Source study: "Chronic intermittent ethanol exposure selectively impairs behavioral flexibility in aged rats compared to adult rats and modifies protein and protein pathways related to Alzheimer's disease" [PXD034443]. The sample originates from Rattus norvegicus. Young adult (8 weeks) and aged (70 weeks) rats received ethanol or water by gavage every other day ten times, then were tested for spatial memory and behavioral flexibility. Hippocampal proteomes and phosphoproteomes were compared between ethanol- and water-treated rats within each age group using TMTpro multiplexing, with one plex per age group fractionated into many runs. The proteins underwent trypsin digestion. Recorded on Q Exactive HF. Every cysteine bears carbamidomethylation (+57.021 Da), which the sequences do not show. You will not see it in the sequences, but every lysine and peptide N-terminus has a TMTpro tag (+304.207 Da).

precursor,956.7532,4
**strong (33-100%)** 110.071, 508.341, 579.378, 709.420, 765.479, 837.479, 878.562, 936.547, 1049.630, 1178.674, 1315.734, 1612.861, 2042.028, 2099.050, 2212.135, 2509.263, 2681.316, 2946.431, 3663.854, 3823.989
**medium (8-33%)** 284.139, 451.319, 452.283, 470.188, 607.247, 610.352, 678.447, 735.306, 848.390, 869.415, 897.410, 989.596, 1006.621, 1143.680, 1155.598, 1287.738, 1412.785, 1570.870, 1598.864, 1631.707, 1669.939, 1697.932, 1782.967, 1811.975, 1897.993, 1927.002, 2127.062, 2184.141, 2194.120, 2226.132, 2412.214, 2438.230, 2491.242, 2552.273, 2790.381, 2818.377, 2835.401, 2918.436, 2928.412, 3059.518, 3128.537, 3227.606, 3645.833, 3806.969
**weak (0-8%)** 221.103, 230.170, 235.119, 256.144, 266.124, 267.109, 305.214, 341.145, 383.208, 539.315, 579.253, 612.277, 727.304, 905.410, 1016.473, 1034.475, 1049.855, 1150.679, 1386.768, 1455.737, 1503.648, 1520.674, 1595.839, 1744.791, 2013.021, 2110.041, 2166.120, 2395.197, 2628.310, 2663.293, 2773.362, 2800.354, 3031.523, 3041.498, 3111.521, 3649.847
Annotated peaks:
451.32	y1 +K
508.34	y2 +G
579.38	y3 +A
678.45	y4 +V
765.48	y5 +S
878.56	y6 +L
1006.62	y7 +Q
1143.68	y8 +H
1386.77	y10 +NE
1612.86	y12 +PE
1782.97	y14 +GL
1897.99	y15 +D
2013.02	y16 +D
2127.06	y17 +N
2226.13	y18 +V
2412.21	y19 +W
2509.26	y20 +P
452.28	b1 +F
539.32	b2 +S
610.35	b3 +A
709.42	b4 +V
837.48	b5 +Q
936.55	b6 +V
1049.63	b7 +L
1178.67	b8 +E
1315.73	b9 +H
1412.79	b10 +P
1598.86	b11 +W
1697.93	b12 +V
1811.98	b13 +N
1927.00	b14 +D
2042.03	b15 +D
2099.05	b16 +G
2212.14	b17 +L
2438.23	b19 +PE
2552.27	b20 +N
2681.32	b21 +E
2818.38	b22 +H
2946.43	b23 +Q
3059.52	b24 +L
989.60	y7-NH3
1595.84	y12-NH3
2110.04	y17-NH3
2395.20	y19-NH3
2491.24	y20-H2O
2628.31	y21-H2O
2194.12	b17-H2O
2663.29	b21-H2O
2800.35	b22-H2O
2928.41	b23-H2O
3041.50	b24-H2O
3128.54	b25-H2O
3227.61	b26-H2O
1150.68	a8
1287.74	a9
1570.87	a11
1669.94	a12
2184.14	a17
2790.38	a22
2918.44	a23
3031.52	a24
3823.99	p
235.12	internal HP
256.14	internal PW-CO
266.12	internal HQ
267.11	internal EH
284.14	internal PW
341.15	internal PEN
383.21	internal PWV
470.19	internal PENE
607.25	internal PENEH
612.28	internal PWVND
727.30	internal PWVNDD
735.31	internal PENEHQ
110.07	imm(H)
305.21	tag ion
Candidates, best first:
- FSAVQVLEHPWVNDDGLPENEHQLSVAGK: 99%
Modifications: only the fixed ones
Chemical formula: C159[13C]14H265N41[15N]4O52
Calculated monoisotopic mass: 3822.9826 Da
Error: +0.3 ppm
Explained intensity: 89%
Bonds covered: 27 of 28
Observed mass: 3822.984 Da